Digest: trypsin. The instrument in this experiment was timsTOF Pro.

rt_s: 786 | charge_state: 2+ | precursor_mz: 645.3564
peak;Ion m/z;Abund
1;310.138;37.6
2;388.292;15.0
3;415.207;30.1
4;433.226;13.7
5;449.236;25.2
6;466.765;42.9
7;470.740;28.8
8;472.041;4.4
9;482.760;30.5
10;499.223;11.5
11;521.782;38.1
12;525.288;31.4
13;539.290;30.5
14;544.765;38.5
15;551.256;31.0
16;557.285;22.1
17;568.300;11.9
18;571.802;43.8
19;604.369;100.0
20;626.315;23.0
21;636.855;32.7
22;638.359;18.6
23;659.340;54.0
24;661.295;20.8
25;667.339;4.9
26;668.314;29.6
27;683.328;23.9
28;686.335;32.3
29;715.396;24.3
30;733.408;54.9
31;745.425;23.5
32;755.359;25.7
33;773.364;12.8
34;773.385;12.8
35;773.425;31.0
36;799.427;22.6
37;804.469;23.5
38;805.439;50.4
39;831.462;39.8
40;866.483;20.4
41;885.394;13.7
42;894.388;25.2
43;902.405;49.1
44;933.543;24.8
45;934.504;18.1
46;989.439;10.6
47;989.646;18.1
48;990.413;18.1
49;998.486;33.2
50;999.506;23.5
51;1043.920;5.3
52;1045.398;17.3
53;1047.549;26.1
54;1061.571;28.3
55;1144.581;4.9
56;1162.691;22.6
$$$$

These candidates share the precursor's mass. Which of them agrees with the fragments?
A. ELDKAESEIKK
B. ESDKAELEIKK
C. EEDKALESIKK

A, i.e. ELDKAESEIKK. b and y ion matches: 9 for A, 3 for B and 4 for C.

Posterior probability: 0.99
Interpreted peaks: [(388.292, "y3+"), (466.765, "y8++"), (539.290, "b5-H2O+"), (557.285, "b5+"), (604.369, "y5+"), (668.314, "b6-H2O+"), (686.335, "b6+"), (715.396, "y6-H2O+"), (733.408, "y6+"), (755.359, "b7-H2O+"), (773.364, "b7+"), (885.394, "b8-NH3+"), (902.405, "b8+"), (998.486, "b9-NH3+"), (1047.549, "y9+")]